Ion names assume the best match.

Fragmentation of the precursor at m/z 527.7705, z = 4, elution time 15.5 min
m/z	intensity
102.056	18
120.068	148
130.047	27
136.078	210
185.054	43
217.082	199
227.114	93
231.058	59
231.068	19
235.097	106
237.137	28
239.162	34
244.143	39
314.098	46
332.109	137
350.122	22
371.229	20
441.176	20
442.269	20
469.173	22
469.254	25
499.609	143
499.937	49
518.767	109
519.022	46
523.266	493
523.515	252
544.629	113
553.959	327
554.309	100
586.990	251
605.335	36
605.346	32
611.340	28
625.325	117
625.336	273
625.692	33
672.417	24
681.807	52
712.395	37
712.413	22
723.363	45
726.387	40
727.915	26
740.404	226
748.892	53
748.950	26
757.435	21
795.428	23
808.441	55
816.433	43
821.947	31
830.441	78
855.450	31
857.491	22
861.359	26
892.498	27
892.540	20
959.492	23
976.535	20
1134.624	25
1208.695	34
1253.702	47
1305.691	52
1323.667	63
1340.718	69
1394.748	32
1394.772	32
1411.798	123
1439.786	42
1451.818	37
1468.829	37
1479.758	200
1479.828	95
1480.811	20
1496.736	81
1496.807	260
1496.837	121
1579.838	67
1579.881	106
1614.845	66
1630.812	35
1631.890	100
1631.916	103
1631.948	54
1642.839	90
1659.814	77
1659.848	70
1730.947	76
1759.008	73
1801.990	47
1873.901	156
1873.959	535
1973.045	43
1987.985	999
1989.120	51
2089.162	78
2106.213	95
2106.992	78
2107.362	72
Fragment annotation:
235.10  y2 +DT
350.12  y3 +D
244.14  b2 +SR
554.31  b5 +PGR
611.34  b6 +G
1253.70  b11
1340.72  b12 +S
1439.79  b13 +V
1496.81  b14 +G
499.61  b14³⁺
1659.85  b15 +Y
830.44  b15²⁺
553.96  b15³⁺
586.99  b16³⁺ +V
1873.96  b17 +D
625.33  b17³⁺
102.06  y1-H2O
217.08  y2-H2O
332.11  y3-H2O
227.11  b2-NH3
723.36  b7-NH3
1323.67  b12-NH3
1479.76  b14-NH3
740.40  b14-NH3²⁺
1642.84  b15-NH3
1411.80  a13
523.27  parent-H2O⁴⁺
523.52  parent-NH3⁴⁺
136.08  immonium Y
Call: SRPGRGEPRFISVGYVDDT
ID confidence: 0.99
Runners-up: -
Modifications: none; Formula: C91H142N28O30; Calculated mass: 2107.0447 Da; Error: +3.9 ppm; Bonds covered: 10 of 18; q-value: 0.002; Precursor neutral mass: 2107.053 Da; Stretches of unproven order: S1-R2, P3-R5, E7-I11, D18-T19

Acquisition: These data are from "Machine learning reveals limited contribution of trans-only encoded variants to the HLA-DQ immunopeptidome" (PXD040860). The sample analysed here came from Homo sapiens. The sample: run type: fraction series; strain: IHW09023; material: HLA-homozygous B lymphoblastoid cells; medium: RPMI with 15% fetal bovine serum and sodium pyruvate; extract: HLA-DQ-bound peptides (SPVL3 antibody affinity eluate); fraction: RP-HPLC fraction 21. The analysis was done without digesting the sample with a protease. Instrument of acquisition: TripleTOF 5600.